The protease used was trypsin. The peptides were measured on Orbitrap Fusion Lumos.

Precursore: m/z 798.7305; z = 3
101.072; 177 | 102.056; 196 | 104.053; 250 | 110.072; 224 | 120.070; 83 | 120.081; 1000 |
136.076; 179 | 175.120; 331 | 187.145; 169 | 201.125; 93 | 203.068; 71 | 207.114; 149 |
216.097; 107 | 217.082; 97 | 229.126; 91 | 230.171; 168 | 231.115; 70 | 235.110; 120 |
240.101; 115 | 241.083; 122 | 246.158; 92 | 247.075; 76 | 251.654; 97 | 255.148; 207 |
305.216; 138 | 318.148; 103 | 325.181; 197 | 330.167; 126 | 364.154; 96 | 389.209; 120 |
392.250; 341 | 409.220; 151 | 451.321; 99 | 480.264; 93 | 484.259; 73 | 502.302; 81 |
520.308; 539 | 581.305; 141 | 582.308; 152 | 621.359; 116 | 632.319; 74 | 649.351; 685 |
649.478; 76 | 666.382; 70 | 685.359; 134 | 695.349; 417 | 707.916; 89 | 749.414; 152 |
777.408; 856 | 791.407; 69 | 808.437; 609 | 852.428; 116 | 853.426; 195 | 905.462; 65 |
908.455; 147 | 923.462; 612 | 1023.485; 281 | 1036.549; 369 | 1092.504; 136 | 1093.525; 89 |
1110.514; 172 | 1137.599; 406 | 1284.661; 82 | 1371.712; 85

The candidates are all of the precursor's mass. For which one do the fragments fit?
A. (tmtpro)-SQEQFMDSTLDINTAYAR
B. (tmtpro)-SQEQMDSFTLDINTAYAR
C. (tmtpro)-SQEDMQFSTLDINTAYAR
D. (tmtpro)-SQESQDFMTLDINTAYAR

B, peptide (tmtpro)-SQEQMDSFTLDINTAYAR. Matched b and y ions stand at 14 for A, 19 for B, 15 for C and 13 for D.

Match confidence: 99%
Peak identities: imm. Q = 101.072; imm. E = 102.056; imm. M = 104.053; imm. F = 120.081; imm. Y = 136.076; y(1) = 175.120; internal DS = 203.068; internal SF-28 = 207.114; internal NT = 216.097; internal SF = 235.110; y(2) = 246.158; internal MD = 247.075; whole tag = 305.216; internal TLD = 330.167; b(1) = 392.250; y(3) = 409.220; y(4) = 480.264; b(2)-18 = 502.302; b(2) = 520.308; y(5) = 581.305; a(3) = 621.359; b(3)-17 = 632.319; b(3) = 649.351; y(6) = 695.349; a(4) = 749.414; b(4) = 777.408; y(7)-17 = 791.407; y(7) = 808.437; y(8)-18 = 905.462; b(5) = 908.455; y(8) = 923.462; b(6) = 1023.485; y(9) = 1036.549; b(7)-18 = 1092.504; b(7) = 1110.514; y(10) = 1137.599; y(11) = 1284.661; y(12) = 1371.712